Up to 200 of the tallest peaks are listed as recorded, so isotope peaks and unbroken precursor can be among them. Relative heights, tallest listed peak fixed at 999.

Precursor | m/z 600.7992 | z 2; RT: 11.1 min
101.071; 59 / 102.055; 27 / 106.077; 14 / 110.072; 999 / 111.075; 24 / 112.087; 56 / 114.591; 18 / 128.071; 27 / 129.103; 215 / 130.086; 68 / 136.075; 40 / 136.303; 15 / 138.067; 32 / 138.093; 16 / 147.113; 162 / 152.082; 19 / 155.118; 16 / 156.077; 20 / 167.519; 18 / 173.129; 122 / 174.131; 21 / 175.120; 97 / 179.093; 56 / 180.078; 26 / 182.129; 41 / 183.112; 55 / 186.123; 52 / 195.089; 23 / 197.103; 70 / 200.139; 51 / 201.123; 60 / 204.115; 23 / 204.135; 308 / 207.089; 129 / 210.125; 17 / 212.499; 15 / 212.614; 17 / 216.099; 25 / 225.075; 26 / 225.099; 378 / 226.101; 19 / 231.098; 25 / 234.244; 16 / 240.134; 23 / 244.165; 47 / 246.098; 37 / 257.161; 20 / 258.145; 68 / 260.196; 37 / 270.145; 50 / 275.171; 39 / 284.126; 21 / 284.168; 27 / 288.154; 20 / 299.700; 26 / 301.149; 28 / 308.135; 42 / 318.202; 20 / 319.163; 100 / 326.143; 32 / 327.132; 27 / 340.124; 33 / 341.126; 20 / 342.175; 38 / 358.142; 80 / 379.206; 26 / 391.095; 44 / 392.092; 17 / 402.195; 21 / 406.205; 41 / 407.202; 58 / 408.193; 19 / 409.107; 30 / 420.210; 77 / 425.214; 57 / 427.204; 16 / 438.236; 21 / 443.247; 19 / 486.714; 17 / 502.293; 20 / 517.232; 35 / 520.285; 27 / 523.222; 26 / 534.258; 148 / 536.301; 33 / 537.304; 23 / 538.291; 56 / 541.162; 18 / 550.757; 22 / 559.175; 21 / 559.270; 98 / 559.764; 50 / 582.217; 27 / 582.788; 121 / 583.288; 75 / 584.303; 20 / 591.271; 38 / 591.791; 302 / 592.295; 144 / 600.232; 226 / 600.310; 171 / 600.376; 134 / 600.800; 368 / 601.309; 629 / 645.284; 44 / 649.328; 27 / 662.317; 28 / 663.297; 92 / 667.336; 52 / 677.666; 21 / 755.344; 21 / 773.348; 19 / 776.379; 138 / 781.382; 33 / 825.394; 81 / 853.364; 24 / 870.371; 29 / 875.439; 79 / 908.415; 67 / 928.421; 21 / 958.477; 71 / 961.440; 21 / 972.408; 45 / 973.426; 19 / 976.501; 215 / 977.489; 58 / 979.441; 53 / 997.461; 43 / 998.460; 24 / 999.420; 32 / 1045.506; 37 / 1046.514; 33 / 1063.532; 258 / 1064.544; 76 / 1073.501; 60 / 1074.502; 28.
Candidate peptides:
1. HSTVLENTDGK (0.99)
Modified residues: none
Precursor error: +4.7 ppm
Protein: Melanotransferrin (MELTF, P08582)
Location: 229-239
Organism: Homo sapiens
Measured neutral mass: 1199.584 Da
Stretches of unproven order: none
Marked peaks:
147.113  y1
204.135  y2
319.163  y3
420.210  y4
534.258  y5
663.297  y6
776.379  y7
875.439  y8
438.236  y8++
976.501  y9
1063.532  y10
225.099  b2
326.143  b3
425.214  b4
538.291  b5
667.336  b6
781.382  b7
997.461  b9
129.103  y1-H2O
130.086  y1-NH3
186.123  y2-H2O
301.149  y3-H2O
402.195  y4-H2O
517.232  y5-NH3
645.284  y6-H2O
958.477  y9-H2O
1045.506  y10-H2O
207.089  b2-H2O
308.135  b3-H2O
407.202  b4-H2O
520.285  b5-H2O
649.328  b6-H2O
979.441  b9-H2O
197.103  a2
591.791  precursor-H2O++
600.800  precursor++
173.129  internal TV-CO
183.112  internal TV-H2O
201.123  internal TV
216.099  internal NT
270.145  internal STV-H2O
288.154  internal STV
102.055  immonium E
110.072  immonium H
111.075  immonium H iso1
174.131  internal TV-CO iso1
226.101  b2 iso1
592.295  precursor-H2O++ iso1
998.460  b9 iso1
1046.514  y10-H2O iso1
1064.544  y10 iso1

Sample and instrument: This sample is of Homo sapiens origin. The sample: strain: U-2 OS; material: cells. The protease used was trypsin. The mass spectrometer used was Q Exactive HF, with HCD as the fragmentation method.